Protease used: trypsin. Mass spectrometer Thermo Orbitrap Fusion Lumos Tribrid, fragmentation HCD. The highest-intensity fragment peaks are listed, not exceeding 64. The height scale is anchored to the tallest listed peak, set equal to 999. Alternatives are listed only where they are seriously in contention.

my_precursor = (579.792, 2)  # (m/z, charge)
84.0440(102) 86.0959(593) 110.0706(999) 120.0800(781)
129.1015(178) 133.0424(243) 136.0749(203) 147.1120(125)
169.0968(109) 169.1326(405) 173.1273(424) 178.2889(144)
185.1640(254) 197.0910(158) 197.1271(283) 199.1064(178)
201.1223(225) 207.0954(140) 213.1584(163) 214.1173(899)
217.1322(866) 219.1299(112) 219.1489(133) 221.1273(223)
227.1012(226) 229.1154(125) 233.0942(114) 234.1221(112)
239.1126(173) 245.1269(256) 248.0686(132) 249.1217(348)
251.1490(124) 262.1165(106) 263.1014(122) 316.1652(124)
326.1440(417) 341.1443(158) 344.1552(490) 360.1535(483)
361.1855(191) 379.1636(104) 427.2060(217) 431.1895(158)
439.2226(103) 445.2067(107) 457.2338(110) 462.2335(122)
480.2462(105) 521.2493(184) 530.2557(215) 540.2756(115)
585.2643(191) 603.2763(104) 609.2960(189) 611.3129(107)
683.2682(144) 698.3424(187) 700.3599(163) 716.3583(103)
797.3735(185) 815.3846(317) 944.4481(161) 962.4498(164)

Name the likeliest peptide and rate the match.
VPFDAATLHTS
P(correct): 99%

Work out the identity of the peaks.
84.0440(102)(unassigned) 86.0959(593)(imm(L/I)) 110.0706(999)(imm(H)) 120.0800(781)(imm(F))
129.1015(178)(unassigned) 133.0424(243)(unassigned) 136.0749(203)(unassigned) 147.1120(125)(unassigned)
169.0968(109)(unassigned) 169.1326(405)(a2) 173.1273(424)(unassigned) 178.2889(144)(unassigned)
185.1640(254)(unassigned) 197.0910(158)(unassigned) 197.1271(283)(b2) 199.1064(178)(unassigned)
201.1223(225)(unassigned) 207.0954(140)(y2) 213.1584(163)(unassigned) 214.1173(899)(unassigned)
217.1322(866)(unassigned) 219.1299(112)(unassigned) 219.1489(133)(unassigned) 221.1273(223)(unassigned)
227.1012(226)(unassigned) 229.1154(125)(unassigned) 233.0942(114)(unassigned) 234.1221(112)(unassigned)
239.1126(173)(unassigned) 245.1269(256)(unassigned) 248.0686(132)(unassigned) 249.1217(348)(unassigned)
251.1490(124)(unassigned) 262.1165(106)(unassigned) 263.1014(122)(unassigned) 316.1652(124)(unassigned)
326.1440(417)(y3-H2O) 341.1443(158)(unassigned) 344.1552(490)(y3) 360.1535(483)(int. PFD)
361.1855(191)(unassigned) 379.1636(104)(unassigned) 427.2060(217)(unassigned) 431.1895(158)(int. PFDA)
439.2226(103)(y4-H2O) 445.2067(107)(unassigned) 457.2338(110)(y4) 462.2335(122)(unassigned)
480.2462(105)(unassigned) 521.2493(184)(y10-H2O^2) 530.2557(215)(b5) 540.2756(115)(y5-H2O)
585.2643(191)(unassigned) 603.2763(104)(int. PFDAAT) 609.2960(189)(unassigned) 611.3129(107)(y6-H2O)
683.2682(144)(unassigned) 698.3424(187)(unassigned) 700.3599(163)(y7) 716.3583(103)(unassigned)
797.3735(185)(y8-H2O) 815.3846(317)(y8) 944.4481(161)(y9-H2O) 962.4498(164)(y9)